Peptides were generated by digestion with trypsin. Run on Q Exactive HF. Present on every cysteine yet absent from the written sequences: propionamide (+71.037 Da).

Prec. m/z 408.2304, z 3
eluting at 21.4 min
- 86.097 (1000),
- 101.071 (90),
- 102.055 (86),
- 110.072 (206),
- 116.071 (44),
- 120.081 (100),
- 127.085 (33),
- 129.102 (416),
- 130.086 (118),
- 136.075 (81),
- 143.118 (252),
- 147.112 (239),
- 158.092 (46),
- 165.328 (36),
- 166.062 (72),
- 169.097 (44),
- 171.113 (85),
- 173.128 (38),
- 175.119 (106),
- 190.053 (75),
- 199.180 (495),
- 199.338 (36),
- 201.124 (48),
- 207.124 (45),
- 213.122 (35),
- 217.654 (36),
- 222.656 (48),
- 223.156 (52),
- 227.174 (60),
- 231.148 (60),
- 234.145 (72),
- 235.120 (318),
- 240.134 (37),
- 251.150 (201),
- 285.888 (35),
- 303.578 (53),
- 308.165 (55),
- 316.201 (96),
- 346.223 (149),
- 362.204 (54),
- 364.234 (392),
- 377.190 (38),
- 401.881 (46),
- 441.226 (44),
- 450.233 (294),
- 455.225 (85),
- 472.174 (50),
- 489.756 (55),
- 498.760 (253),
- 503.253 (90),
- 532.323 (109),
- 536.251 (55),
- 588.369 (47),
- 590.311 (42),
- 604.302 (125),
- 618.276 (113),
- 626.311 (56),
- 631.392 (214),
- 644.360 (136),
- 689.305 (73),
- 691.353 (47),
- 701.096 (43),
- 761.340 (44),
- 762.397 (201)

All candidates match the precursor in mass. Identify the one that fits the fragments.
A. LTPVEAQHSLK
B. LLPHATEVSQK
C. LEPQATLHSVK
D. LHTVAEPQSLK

Final answer: B, LLPHATEVSQK. Matched b and y ion counts: 1 for A, 10 for B, 1 for C and 2 for D.

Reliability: firm
Fragment matches:
86.10,imm L/I
101.07,imm Q
102.06,imm E
110.07,imm H
129.10,y1-H2O
130.09,y1-NH3
147.11,y1
199.18,a2
207.12,internal-PH-CO
227.17,b2
231.15,b4++
235.12,internal-PH
362.20,y3
441.23,y8-H2O++
450.23,y8++
489.76,y9-H2O++
498.76,y9++
532.32,b5
590.31,y5
691.35,y6
762.40,y7